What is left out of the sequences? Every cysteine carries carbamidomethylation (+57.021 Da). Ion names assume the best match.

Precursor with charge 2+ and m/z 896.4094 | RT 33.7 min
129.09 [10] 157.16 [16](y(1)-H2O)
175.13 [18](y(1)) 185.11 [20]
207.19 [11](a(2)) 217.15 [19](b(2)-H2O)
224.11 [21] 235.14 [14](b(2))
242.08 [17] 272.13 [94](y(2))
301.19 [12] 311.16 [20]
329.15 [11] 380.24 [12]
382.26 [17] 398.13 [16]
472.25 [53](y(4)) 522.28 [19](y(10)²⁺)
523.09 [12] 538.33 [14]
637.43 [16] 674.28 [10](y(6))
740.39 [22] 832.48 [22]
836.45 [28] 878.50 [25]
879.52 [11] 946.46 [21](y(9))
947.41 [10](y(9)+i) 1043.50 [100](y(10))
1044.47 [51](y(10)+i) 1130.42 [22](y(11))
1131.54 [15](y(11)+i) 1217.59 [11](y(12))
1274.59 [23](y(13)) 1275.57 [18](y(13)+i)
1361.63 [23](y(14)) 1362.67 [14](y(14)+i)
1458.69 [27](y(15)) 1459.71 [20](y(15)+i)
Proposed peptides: {"FSVPSGSSPGSQSDAEPR": "secure, 99%"}
PTMs: none
Formula: C74H114N22O30
Matched intensity: 67%
Bonds covered: 12 of 17
From protein: Centrosomal protein of 192 kDa (CEP192, Q8TEP8)
Observed mass: 1790.804 Da

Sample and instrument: Taxon: Homo sapiens. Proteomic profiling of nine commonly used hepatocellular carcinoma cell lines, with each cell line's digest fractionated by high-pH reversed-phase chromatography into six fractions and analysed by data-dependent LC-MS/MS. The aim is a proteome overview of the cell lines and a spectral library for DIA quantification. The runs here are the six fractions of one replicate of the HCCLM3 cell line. Sample conditions: run type: fraction series; strain: HCCLM3; material: cultured cells; health: hepatocellular carcinoma; medium: DMEM with 10% fetal bovine serum; extract: whole-cell lysate tryptic peptides, high-pH reversed-phase fractionated; fraction: 3. Protein digestion was performed with trypsin. Which instrument and fragmentation? Q Exactive HF and HCD. Low-resolution MS/MS; allow 0.5 m/z on fragment masses.